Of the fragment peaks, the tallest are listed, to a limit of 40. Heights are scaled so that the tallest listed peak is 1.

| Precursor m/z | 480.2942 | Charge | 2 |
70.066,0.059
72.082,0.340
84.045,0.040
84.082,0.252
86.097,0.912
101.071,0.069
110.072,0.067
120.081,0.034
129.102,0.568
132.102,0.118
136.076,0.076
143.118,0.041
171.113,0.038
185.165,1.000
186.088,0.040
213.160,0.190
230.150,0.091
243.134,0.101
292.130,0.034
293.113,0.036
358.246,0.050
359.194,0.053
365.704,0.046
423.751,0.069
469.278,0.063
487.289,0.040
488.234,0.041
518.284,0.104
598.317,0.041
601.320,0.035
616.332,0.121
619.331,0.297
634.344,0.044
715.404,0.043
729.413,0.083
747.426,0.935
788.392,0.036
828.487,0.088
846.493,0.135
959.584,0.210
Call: LVKTKEEL, probability 99%
Elemental formula: C43H78N10O14; Protein's organism: Homo sapiens; Measured neutral mass: 958.574 Da; Order not shown by the fragments: K5-E7
Interpreted peaks: 132.102 -> y1; 518.284 -> y4; 619.331 -> y5; 747.426 -> y6; 846.493 -> y7; 423.751 -> y7^2; 213.160 -> b2; 828.487 -> b7; 243.134 -> y2-18; 601.320 -> y5-18; 729.413 -> y6-18; 365.704 -> y6-17^2; 185.165 -> a2; 959.584 -> precursor; 230.150 -> internal-KT; 358.246 -> internal-KTK; 359.194 -> internal-TKE; 487.289 -> internal-KTKE; 488.234 -> internal-TKEE; 72.082 -> imm(V); 84.045 -> imm(E-18); 84.082 -> imm(K-17); 86.097 -> imm(L/I)

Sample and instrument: Derived from Homo sapiens. The sample: extract: MHC class I immunoprecipitated peptides. These peptides were analyzed without prior protease digestion. Data were collected on orbitrap.